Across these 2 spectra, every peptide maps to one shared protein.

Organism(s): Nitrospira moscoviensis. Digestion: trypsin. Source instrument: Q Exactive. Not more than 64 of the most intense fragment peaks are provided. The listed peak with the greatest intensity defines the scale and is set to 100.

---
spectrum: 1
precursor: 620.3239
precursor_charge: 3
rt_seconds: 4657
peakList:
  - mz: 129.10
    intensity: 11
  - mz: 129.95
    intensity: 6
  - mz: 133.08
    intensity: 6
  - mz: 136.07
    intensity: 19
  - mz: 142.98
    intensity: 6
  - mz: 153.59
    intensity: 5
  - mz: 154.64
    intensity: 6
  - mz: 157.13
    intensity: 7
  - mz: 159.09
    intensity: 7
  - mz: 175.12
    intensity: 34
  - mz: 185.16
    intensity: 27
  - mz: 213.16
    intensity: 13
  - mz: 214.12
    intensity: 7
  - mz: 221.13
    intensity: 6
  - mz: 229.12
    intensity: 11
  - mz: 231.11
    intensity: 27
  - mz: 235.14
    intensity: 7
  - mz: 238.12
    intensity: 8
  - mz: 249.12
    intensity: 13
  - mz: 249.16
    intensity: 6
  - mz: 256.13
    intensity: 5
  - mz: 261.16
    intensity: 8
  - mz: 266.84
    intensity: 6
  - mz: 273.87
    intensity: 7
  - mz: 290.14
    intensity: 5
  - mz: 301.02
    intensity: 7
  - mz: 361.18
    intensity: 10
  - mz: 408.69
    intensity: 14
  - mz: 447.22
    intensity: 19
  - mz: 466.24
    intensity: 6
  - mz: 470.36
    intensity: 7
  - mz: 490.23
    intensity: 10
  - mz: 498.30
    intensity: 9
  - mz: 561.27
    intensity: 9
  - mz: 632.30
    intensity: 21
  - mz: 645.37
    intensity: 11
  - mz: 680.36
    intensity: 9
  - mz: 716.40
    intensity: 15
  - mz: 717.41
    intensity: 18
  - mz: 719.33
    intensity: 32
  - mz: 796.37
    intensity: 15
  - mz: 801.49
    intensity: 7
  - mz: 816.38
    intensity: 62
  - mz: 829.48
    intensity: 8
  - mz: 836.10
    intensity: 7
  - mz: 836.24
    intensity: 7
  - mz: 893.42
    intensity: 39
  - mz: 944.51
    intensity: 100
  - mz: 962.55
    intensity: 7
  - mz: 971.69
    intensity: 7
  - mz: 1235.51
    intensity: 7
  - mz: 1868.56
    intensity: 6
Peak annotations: 175.12 -> y1, 361.18 -> y3, 490.23 -> y4, 561.27 -> y5, 632.30 -> y6, 719.33 -> y7, 816.38 -> y8, 408.69 -> y8++, 498.30 -> b4, 645.37 -> b5, 716.40 -> b6, 829.48 -> b7, 944.51 -> b8, 801.49 -> a7, 229.12 -> LD internal, 238.12 -> PSA-H2O internal, 256.13 -> PSA internal, 261.16 -> IF internal
Ranked matches:
1. DRLIFALDVPSAAEADR 99%

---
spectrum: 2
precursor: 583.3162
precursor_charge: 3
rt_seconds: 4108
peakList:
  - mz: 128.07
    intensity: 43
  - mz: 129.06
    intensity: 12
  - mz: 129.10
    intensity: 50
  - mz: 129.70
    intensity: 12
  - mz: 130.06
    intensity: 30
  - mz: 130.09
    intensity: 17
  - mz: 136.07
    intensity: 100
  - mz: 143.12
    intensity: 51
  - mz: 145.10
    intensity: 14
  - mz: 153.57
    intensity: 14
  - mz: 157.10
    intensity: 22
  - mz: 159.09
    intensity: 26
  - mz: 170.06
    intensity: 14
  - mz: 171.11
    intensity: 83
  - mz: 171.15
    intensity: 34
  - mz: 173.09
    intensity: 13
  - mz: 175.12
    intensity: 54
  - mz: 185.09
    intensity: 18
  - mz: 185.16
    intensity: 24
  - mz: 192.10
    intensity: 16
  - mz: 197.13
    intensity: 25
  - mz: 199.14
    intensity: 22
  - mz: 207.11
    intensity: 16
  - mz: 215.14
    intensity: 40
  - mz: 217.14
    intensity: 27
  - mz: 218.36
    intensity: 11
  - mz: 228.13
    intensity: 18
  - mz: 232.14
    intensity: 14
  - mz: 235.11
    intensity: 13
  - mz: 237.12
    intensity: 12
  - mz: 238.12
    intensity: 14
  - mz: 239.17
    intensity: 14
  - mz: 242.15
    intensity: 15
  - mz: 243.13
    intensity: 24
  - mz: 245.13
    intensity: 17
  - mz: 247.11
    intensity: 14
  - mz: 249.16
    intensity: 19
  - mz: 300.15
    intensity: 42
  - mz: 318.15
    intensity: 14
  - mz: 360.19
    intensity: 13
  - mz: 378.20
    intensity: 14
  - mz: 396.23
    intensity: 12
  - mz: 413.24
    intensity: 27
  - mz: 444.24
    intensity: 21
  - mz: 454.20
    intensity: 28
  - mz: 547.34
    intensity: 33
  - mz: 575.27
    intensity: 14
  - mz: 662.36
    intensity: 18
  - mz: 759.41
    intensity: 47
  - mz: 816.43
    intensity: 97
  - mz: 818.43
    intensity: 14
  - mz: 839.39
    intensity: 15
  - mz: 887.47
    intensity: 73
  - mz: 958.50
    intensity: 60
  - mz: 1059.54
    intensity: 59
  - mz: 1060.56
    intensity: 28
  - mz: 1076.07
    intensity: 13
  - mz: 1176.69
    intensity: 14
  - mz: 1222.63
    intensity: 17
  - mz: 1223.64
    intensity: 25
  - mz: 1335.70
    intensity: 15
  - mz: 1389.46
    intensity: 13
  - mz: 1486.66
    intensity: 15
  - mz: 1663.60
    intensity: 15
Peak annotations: 175.12 -> y1, 547.34 -> y4, 662.36 -> y5, 759.41 -> y6, 816.43 -> y7, 887.47 -> y8, 444.24 -> y8++, 958.50 -> y9, 1059.54 -> y10, 1222.63 -> y11, 1335.70 -> y12, 171.11 -> b2, 413.24 -> b4, 143.12 -> a2, 129.06 -> AG internal, 145.10 -> TA-CO internal, 173.09 -> TA internal, 215.14 -> LE-CO internal, 217.14 -> MI-CO internal, 243.13 -> LE internal, 245.13 -> MI internal, 300.15 -> GLE internal, 360.19 -> LYT-H2O internal, 378.20 -> LYT internal, 136.07 -> imm(Y), 1223.64 -> y11 iso1
Ranked matches:
1. IGLELYTAAGPDMIKR 98%

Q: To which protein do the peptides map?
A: Orotidine 5'-phosphate decarboxylase (pyrF, A0A0K2GJ42).

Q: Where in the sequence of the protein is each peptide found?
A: DRLIFALDVPSAAEADR (8-24), IGLELYTAAGPDMIKR (38-53).

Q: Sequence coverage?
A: 33 of 238 residues; coverage 14%.